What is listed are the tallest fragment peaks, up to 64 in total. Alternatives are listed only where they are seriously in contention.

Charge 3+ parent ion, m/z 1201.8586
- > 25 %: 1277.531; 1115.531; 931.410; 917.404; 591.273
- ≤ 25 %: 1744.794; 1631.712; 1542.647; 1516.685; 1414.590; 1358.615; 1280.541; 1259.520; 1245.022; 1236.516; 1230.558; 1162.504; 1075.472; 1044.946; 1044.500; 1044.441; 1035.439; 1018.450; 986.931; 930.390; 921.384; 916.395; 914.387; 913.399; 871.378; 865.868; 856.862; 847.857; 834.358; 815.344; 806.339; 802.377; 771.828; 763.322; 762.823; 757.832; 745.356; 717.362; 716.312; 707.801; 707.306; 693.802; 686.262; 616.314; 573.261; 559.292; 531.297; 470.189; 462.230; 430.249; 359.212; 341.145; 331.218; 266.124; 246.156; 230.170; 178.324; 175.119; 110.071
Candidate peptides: {"[TMT6plex]-EAEGEGN[Deamidated]TGSDHQSTELDGTQDAIPAGDESEAR": "confident"}
Molecular formula: C140[13C]4H224N41[15N]O66; Calculated mass: 3602.5567 Da; From protein: Isoform 2 of Sarcalumenin (Srl, Q7TQ48-1); Observed mass: 3602.554 Da; Order not fixed by the main ion series: G19-T20, G27-D28, S30-E31
Marked peaks:
- 931.410: y9
- 1277.531: b11
- 917.404: b7
- 591.273: y5
- 1115.531: y11
- 110.071: immonium H
- 771.828: b13++
- 1516.685: y15
- 707.801: b12++
- 559.292: b3
- 246.156: y2
- 1044.946: b18++ iso1
- 359.212: b1
- 745.356: b5
- 462.230: y4
- 930.390: b16++
- 1414.590: b12
- 914.387: y9-NH3
- 230.170: intact tag
- 1236.516: b22-NH3++
- 1230.558: y12
- 175.119: y1
- 763.322: y7
- 856.862: b15-H2O++
- 1245.022: b22++
- 815.344: b14++
- 834.358: y8
- 1044.441: b18++
- 430.249: b2
- 1075.472: b9
- 921.384: b16-H2O++
- 1631.712: y16
- 806.339: b14-H2O++
- 616.314: b4
- 341.145: internal PAGD
- 1044.500: y10
- 1162.504: b10
- 331.218: a1
- 1018.450: b8
- 1259.520: b11-H2O
- 913.399: y9-H2O
- 1280.541: b23++
- 762.823: b13-H2O++
- 1358.615: y13
- 986.931: b17++
- 531.297: a3
- 266.124: internal HQ
- 865.868: b15++
- 802.377: b6
- 1035.439: b18-H2O++
- 1542.647: b13
- 1744.794: y17
- 573.261: y5-H2O
- 717.362: a5
- 470.189: internal PAGDE

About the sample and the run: Origin (species): Mus musculus. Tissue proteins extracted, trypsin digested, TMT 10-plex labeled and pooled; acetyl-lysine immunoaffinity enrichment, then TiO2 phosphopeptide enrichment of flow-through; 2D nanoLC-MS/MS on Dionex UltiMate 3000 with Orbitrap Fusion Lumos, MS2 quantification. The digestion used trypsin. MS instrument: Orbitrap Fusion Lumos.